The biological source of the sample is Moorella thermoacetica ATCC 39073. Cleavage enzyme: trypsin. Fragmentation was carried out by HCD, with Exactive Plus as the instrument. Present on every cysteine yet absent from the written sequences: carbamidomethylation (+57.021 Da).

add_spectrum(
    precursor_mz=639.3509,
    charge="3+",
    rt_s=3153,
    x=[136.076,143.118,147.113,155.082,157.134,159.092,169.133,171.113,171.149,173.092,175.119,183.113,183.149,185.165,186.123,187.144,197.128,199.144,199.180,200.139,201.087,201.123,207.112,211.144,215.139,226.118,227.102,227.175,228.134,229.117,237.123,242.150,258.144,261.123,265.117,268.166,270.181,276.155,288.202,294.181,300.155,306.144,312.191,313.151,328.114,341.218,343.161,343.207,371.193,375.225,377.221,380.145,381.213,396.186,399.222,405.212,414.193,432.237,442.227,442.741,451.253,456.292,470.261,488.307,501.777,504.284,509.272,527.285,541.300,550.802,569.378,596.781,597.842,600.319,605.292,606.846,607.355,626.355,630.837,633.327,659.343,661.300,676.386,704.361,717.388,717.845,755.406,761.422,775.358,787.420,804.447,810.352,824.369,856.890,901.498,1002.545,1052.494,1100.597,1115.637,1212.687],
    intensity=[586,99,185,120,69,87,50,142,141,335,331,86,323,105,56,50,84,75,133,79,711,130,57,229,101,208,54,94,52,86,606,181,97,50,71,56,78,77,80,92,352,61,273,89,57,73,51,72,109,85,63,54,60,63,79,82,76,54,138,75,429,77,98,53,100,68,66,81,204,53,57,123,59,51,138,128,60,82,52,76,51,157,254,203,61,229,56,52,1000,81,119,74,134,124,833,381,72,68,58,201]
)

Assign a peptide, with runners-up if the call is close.
AEVVAAYPITPQSTIVEK
Est. probability: 0.99
Also possible: none

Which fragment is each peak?
147.113 [y1]; 276.155 [y2]; 375.225 [y3]; 488.307 [y4]; 676.386 [y6]; 804.447 [y7]; 901.498 [y8]; 451.253 [y8^2+]; 1002.545 [y9]; 501.777 [y9^2+]; 1115.637 [y10]; 1212.687 [y11]; 606.846 [y11^2+]; 201.087 [b2]; 300.155 [b3]; 399.222 [b4]; 470.261 [b5]; 541.300 [b6]; 704.361 [b7]; 258.144 [y2-18]; 787.420 [y7-17]; 442.741 [y8-17^2+]; 597.842 [y11-18^2+]; 381.213 [b4-18]; 173.092 [a2]; 143.118 [int VA-28]; 171.113 [int VA]; 171.149 [int VV-28]; 183.149 [int PI-28]; 187.144 [int IT-28]; 197.128 [int IT-18]; 199.144 [int VV]; 201.123 [int EV-28]; 211.144 [int PI]; 215.139 [int IT]; 226.118 [int PQ]; 229.117 [int EV]; 242.150 [int VAA]; 261.123 [int YP]; 270.181 [int VVA]; 294.181 [int PIT-18]; 306.144 [int AAY]; 312.191 [int PIT]; 313.151 [int PQS]; 341.218 [int VVAA]; 405.212 [int VAAY]; 527.285 [int PQSTI]; 626.355 [int PQSTIV]; 136.076 [imm. Y]

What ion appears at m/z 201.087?
The peak at m/z 201.087 is the ion b2, which here means the first 2 residues (AE), charge 1+.

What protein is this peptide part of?
Pyruvate ferredoxin oxidoreductase, alpha subunit (Moth_1922, Q2RH67), residues 20 to 37 (not unique: other genes encoding it, 3).

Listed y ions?
y1, y2, y3, y4, y6, y7, y8, y9, y10 and y11.